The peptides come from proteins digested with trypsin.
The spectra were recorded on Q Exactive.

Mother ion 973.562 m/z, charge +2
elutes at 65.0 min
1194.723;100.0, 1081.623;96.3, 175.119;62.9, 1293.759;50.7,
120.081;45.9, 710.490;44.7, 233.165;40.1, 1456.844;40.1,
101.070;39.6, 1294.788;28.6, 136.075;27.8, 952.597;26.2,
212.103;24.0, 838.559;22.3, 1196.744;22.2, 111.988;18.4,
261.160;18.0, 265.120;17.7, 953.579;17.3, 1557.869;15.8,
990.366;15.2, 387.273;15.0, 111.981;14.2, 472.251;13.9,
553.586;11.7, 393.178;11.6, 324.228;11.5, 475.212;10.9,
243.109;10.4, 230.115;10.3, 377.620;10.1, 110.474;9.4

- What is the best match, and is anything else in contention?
  1) FLQTYVLENQPIIIVR | 0.99

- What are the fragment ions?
  1194.723,y10
1081.623,y9
175.119,y1
120.081,imm(F)
710.490,y6
233.165,a2
1456.844,y12
101.070,imm(Q)
136.075,imm(Y)
952.597,y8
212.103,int QT-H2O
838.559,y7
261.160,b2
265.120,int TY
387.273,y3
472.251,b4-H2O
393.178,int QTY
324.228,int PII
243.109,int NQ
230.115,int QT

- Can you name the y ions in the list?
  y1, y3, y6, y7, y8, y9, y10 and y12.